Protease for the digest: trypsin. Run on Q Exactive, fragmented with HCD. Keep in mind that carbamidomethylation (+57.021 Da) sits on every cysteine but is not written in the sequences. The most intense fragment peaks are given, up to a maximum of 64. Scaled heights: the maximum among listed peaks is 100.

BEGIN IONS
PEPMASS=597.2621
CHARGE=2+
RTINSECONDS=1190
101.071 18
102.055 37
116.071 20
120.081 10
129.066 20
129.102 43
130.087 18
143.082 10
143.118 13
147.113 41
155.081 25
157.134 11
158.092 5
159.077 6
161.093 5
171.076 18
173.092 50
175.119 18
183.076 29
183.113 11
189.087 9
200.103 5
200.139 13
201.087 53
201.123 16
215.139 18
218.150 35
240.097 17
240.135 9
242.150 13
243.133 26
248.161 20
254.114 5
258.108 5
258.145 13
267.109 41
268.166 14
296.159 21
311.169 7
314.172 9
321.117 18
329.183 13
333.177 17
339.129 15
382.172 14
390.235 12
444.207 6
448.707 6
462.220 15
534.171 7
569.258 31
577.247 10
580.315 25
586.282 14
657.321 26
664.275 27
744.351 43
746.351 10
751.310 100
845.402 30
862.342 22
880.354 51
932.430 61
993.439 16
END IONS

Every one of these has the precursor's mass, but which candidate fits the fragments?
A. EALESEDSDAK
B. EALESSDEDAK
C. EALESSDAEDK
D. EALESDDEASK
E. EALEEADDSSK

B, which is EALESSDEDAK. Totals of matched b and y ions: 9 for A, 11 for B, 9 for C, 7 for D and 6 for E.

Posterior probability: 99%
Peak annotations:
751.310	y7
201.087	b2
880.354	y8
173.092	a2
129.102	y1-H2O
147.113	y1
102.055	a1
218.150	y2
183.076	b2-H2O
664.275	y6
243.133	internal-LE
862.342	y8-H2O
296.159	b3-H2O
130.087	y1-NH3
215.139	internal-LE-CO
333.177	y3
993.439	y9
201.123	y2-NH3
462.220	y4
200.139	y2-H2O
577.247	y5
314.172	b3
444.207	y4-H2O